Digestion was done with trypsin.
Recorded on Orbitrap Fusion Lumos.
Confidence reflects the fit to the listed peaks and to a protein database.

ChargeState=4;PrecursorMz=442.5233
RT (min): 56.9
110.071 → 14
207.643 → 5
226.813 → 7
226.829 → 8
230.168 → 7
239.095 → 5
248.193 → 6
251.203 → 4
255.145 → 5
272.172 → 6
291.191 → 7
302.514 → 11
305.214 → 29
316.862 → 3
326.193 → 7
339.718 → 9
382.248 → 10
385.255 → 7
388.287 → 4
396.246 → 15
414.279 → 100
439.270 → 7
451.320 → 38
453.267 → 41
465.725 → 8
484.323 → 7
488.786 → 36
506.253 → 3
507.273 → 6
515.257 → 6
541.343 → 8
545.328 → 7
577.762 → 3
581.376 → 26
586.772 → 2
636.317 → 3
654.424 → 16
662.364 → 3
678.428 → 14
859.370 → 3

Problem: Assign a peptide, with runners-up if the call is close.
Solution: [+304.2071]-HVLHNALPPVIPR (almost certain, 99%)

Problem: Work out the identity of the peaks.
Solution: 272.17: y(2); 385.26: y(3); 484.32: y(4); 581.38: y(5); 291.19: y(5)(2+); 678.43: y(6); 339.72: y(6)(2+); 541.34: b(2); 654.42: b(3); 396.25: b(4)(2+); 453.27: b(5)(2+); 302.51: b(5)(3+); 488.79: b(6)(2+); 326.19: b(6)(3+); 545.33: b(7)(2+); 255.15: y(2)-NH3; 414.28: a(1); 110.07: H immonium; 305.21: intact tag

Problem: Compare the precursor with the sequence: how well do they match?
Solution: We calculate m/z 442.5233, so the error is +0.1 ppm.

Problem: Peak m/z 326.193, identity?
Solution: The peak at m/z 326.193 comes from b(6)(3+), that is, the first 6 residues (HVLHNA), charge 3+.

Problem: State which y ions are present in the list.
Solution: y2, y3, y4, y5 and y6.

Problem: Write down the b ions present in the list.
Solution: b2, b3, b4, b5, b6 and b7.